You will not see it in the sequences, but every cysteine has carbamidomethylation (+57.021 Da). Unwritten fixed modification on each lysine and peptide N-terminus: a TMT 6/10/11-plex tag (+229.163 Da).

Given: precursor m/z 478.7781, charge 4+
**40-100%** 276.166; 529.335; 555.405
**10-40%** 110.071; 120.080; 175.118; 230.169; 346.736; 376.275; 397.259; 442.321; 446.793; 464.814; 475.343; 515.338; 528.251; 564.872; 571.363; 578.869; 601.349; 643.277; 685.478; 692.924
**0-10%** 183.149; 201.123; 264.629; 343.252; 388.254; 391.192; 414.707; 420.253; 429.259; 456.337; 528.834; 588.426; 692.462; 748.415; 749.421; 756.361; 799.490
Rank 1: LIDKEVIN(+0.98)HDTR 99%
Modifications: deamidation on N8 | Calculated mass: 1911.0831 Da | Precursor mass error: +0.1 ppm | Backbone bonds with an ion: 11 of 11 | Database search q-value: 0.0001 | Measured neutral mass: 1911.083 Da
What each peak is: {"110.07": "immonium H", "175.12": "y1", "230.17": "intact tag", "264.63": "y4^2+", "276.17": "y2", "343.25": "b1", "391.19": "y3", "456.34": "b2", "464.81": "b4^2+", "528.25": "y4", "529.34": "b5^2+", "571.36": "b3", "578.87": "b6^2+", "643.28": "y5", "692.92": "b8^2+", "756.36": "y6"}

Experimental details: Sample origin: Felis catus. Recorded for this sample: material: kidney cortex. The peptides come from proteins digested with trypsin. These spectra were measured on Orbitrap Fusion Lumos.